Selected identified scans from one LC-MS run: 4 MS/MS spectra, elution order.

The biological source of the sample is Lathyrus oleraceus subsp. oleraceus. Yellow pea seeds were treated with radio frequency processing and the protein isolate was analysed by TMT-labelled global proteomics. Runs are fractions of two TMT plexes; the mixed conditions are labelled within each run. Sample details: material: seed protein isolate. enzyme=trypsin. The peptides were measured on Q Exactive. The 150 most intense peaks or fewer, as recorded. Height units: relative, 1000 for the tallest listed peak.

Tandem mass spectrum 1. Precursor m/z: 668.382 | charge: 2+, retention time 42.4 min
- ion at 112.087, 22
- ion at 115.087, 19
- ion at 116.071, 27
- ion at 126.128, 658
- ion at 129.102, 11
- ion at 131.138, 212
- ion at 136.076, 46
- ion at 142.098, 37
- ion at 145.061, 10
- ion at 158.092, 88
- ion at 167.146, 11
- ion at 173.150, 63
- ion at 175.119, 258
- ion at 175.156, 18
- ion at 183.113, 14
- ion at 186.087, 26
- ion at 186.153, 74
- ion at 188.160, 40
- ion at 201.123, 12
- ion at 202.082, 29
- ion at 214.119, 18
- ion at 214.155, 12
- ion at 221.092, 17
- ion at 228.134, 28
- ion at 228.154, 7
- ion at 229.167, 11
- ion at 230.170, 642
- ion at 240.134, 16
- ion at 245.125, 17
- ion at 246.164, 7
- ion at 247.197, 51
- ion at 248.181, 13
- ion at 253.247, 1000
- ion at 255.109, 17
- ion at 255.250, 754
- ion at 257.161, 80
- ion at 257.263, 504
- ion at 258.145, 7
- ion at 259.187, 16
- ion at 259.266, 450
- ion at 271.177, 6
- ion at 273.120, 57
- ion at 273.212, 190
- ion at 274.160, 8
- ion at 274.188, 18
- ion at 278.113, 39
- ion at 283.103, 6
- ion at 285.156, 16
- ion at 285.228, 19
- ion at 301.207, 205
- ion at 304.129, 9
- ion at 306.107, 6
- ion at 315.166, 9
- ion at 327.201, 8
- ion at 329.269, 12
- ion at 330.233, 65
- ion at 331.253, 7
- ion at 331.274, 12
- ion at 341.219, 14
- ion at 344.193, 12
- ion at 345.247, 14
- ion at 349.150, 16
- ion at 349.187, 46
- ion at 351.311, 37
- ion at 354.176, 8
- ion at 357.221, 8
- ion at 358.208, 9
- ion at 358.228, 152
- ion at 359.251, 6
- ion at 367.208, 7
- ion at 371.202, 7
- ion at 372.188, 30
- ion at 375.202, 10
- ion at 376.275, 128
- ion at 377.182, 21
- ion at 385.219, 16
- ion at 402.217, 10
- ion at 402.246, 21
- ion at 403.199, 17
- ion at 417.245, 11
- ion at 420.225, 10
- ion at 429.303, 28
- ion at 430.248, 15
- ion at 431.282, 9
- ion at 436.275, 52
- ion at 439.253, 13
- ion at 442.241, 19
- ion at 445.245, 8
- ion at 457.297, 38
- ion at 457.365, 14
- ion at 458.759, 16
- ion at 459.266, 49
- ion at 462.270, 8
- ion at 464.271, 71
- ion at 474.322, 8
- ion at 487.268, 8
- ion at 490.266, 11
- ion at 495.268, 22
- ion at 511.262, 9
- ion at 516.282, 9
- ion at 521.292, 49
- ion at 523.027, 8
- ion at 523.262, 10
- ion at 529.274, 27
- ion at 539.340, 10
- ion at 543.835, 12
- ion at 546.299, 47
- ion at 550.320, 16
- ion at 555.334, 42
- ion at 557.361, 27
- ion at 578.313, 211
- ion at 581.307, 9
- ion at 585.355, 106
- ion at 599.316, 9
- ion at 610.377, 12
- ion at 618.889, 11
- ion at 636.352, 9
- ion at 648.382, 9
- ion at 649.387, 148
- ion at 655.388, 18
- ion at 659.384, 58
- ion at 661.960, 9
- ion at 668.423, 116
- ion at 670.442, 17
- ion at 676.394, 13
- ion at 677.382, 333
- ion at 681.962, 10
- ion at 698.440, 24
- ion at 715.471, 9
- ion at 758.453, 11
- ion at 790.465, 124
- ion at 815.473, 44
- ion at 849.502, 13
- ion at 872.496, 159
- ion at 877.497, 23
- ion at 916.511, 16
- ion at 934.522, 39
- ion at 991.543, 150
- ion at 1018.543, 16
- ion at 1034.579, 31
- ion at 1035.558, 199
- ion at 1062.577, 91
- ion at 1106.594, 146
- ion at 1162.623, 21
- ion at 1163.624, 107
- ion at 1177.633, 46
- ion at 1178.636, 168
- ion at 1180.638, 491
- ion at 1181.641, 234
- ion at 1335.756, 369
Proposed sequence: (+229.16)-AYGGVLSGGAVR
Confidence in the match: near certain, 99%
Formula: C56[13C]4H99N16[15N]O17
What each peak is: 175.12 (y1 +R), 274.19 (y2 +V), 402.25 (y4 +GA), 459.27 (y5 +G), 546.30 (y6 +S), 659.38 (y7 +L), 758.45 (y8 +V), 815.47 (y9 +G), 872.50 (y10 +G), 1035.56 (y11 +Y), 301.21 (b1 +(+229.16)-A), 464.27 (b2 +Y), 521.29 (b3 +G), 578.31 (b4 +G), 677.38 (b5 +V), 790.47 (b6 +L), 877.50 (b7 +S), 934.52 (b8 +G), 991.54 (b9 +G), 1062.58 (b10 +A), 158.09 (y1-17), 257.16 (y2-17), 385.22 (y4-17), 442.24 (y5-17), 529.27 (y6-17), 916.51 (b8-18), 273.21 (a1), 436.28 (a2), 550.32 (a4), 649.39 (a5), 849.50 (a7), 1034.58 (a10), 1335.76 (precursor), 186.09 (int GGA), 202.08 (int SGG), 214.12 (int GGV), 228.13 (int GAV), 240.13 (int LSG-18), 258.15 (int LSG), 273.12 (int SGGA), 278.11 (int YGG), 285.16 (int GGAV), 315.17 (int LSGG), 327.20 (int GGVL), 377.18 (int YGGV), 112.09 (imm(R-17)), 136.08 (imm(Y)), 230.17 (cleaved tag), 126.13 (reporter ion), 131.14 (reporter ion)

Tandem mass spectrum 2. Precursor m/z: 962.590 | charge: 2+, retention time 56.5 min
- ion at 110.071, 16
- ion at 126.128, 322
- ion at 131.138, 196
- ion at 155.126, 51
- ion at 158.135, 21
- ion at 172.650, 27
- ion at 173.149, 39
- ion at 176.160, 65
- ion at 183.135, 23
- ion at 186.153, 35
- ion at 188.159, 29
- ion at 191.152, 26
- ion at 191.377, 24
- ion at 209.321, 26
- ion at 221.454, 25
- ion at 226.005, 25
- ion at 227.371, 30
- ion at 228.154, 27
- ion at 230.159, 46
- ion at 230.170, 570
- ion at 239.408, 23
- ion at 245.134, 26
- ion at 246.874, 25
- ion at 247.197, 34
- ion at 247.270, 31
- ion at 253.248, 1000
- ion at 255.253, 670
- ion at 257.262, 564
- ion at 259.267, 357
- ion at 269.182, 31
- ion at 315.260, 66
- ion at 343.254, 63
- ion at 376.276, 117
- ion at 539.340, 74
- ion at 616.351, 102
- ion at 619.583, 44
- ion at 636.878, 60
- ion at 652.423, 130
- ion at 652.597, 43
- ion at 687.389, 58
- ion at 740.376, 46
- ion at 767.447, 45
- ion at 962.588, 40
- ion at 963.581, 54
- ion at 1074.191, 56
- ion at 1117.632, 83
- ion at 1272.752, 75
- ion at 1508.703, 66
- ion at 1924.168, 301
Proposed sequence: (+229.16)-ISGEALK(+229.16)DLYK(+229.16)
Confidence in the match: very likely, 90%
Formula: C80[13C]12H153N16[15N]3O24; Species: Pisum sativum
What each peak is: 376.28 (y1 +K(+229.16)), 539.34 (y2 +Y), 652.42 (y3 +L), 767.45 (y4 +D), 343.25 (b1 +(+229.16)-I), 616.35 (b4 +SGE), 687.39 (b5 +A), 1272.75 (b8 +LK(+229.16)D), 636.88 (b8(2+)), 315.26 (a1), 962.59 (precursor(2+)), 1924.17 (precursor), 230.17 (cleaved tag), 126.13 (reporter ion), 131.14 (reporter ion)

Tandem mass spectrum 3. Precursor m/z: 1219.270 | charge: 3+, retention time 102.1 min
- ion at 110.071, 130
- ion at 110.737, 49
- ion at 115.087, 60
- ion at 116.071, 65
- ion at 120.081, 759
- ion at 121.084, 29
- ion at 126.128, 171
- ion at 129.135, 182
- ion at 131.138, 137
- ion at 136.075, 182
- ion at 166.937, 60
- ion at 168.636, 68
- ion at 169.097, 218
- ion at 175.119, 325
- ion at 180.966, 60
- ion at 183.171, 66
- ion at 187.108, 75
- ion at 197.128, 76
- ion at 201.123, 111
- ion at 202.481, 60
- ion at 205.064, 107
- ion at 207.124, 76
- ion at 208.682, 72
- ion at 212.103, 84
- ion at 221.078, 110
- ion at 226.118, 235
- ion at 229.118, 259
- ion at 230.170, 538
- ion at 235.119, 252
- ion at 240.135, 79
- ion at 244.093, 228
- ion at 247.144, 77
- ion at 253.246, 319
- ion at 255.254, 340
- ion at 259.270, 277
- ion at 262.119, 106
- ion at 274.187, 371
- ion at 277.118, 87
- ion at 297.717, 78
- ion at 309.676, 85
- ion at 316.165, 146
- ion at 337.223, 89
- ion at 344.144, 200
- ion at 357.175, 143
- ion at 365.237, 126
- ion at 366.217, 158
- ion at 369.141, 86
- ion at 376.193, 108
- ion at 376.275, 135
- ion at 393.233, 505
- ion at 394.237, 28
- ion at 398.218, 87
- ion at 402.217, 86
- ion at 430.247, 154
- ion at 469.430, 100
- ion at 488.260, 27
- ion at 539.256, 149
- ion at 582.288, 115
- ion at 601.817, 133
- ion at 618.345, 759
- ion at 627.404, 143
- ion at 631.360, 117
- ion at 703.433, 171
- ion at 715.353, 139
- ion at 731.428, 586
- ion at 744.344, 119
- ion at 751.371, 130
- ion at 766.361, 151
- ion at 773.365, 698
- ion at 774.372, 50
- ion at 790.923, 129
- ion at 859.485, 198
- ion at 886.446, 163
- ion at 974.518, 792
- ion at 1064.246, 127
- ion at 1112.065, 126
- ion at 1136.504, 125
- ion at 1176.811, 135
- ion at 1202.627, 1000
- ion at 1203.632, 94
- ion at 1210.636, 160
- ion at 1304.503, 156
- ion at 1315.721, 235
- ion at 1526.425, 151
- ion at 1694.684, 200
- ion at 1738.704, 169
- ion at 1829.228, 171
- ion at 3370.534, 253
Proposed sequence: [+229.1629]-YPQLQDLDLFVSC[+45.9877]VEINEGALM[+15.9949]LPHYNSR
Confidence in the match: very likely, 90%
What each peak is: 175.12 (y1 +R), 376.19 (y3 +NS), 539.26 (y4 +Y), 773.37 (y6 +PH), 886.45 (y7 +L), 393.23 (b1 +[+229.1629]-Y), 618.35 (b3 +PQ), 731.43 (b4 +L), 859.49 (b5 +Q), 974.52 (b6 +D), 1202.63 (b8 +LD), 1315.72 (b9 +L), 1210.64 (y11-64), 365.24 (a1), 703.43 (a4), 169.10 (int VS-18), 187.11 (int VS), 201.12 (int DL-28), 207.12 (int PH-28), 226.12 (int PQ), 229.12 (int DL), 235.12 (int PH), 244.09 (int QD), 247.14 (int FV), 344.14 (int DLD), 357.18 (int LQD), 582.29 (int PQLQD), 110.07 (imm(H)), 120.08 (imm(F)), 136.08 (imm(Y)), 230.17 (cleaved tag), 126.13 (reporter ion), 129.14 (reporter ion), 131.14 (reporter ion), 121.08 (imm(F)+i), 394.24 (b1+i), 774.37 (y6+i), 1203.63 (b8+i)

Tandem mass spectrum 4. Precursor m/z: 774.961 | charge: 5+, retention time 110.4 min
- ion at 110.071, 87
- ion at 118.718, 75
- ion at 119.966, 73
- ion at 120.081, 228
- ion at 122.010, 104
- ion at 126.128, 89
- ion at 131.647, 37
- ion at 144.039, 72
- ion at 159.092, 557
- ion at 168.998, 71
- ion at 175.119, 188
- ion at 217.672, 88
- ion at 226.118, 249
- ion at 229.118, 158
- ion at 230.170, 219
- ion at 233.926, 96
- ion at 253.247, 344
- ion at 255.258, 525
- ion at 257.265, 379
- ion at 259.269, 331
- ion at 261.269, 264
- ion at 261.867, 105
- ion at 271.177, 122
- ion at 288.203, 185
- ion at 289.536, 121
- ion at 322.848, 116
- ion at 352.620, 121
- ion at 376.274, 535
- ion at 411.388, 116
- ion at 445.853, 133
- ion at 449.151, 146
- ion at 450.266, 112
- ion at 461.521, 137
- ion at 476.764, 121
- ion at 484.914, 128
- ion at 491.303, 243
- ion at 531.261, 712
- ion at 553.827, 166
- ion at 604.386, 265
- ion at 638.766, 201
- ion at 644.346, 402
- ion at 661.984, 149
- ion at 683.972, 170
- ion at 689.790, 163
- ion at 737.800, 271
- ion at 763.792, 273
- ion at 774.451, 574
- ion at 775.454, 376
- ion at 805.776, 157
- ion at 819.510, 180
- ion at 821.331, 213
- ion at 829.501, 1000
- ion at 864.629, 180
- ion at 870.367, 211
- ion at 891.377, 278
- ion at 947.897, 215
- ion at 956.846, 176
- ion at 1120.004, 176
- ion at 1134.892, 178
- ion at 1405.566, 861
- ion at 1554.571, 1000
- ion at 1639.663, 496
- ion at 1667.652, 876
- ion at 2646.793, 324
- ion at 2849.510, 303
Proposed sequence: [+229.1629]-TFDC[+45.9877]QHGPDEC[+45.9877]LLNTVEAC[+45.9877]AIDIWPQLDK[+229.1629]
Confidence in the match: very likely, 90%
Species: Pisum sativum
What each peak is: 376.27 (y1 +K[+229.1629]), 491.30 (y2 +D), 604.39 (y3 +L), 829.50 (y5 +PQ), 870.37 (b5), 638.77 (b9(2+)), 1405.57 (b10 +E), 1554.57 (b11 +C[+45.9877]), 1667.65 (b12 +L), 947.90 (b14(2+) +LN), 1639.66 (a12), 449.15 (int VEAC[+45.9877]), 110.07 (imm(H)), 120.08 (imm(F)), 159.09 (imm(W)), 230.17 (cleaved tag), 126.13 (reporter ion)